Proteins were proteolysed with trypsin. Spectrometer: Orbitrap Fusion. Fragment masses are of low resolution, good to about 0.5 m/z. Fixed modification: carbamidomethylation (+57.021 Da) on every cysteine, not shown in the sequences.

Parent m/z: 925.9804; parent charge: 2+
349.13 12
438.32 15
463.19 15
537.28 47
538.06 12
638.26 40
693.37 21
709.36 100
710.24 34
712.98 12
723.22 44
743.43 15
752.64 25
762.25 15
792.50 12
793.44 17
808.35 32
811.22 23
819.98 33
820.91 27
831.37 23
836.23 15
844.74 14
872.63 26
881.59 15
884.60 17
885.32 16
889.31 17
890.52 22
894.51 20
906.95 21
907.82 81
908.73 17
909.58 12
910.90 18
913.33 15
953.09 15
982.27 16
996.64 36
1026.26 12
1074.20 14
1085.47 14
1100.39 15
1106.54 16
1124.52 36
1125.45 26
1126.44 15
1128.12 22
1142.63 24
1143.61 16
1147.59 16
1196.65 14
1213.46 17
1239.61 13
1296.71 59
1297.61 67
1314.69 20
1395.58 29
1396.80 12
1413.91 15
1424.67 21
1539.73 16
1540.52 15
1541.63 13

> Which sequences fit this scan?
VIVDQGDQSTVATVQYK (very strong)

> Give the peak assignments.
* 438.32 = y3
* 537.28 = y4
* 638.26 = y5
* 709.36 = y6
* 808.35 = y7
* 996.64 = y9
* 1124.52 = y10
* 1239.61 = y11
* 1296.71 = y12
* 1424.67 = y13
* 712.98 = y13²⁺
* 1539.73 = y14
* 819.98 = y15²⁺
* 1142.63 = b11
* 1213.46 = b12
* 1314.69 = b13
* 1106.54 = y10-H2O
* 1196.65 = b12-NH3
* 1297.61 = b13-NH3
* 1395.58 = b14-H2O
* 710.24 = y6 13C
* 1125.45 = y10 13C
* 1143.61 = b11 13C

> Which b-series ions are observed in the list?
b11, b12 and b13.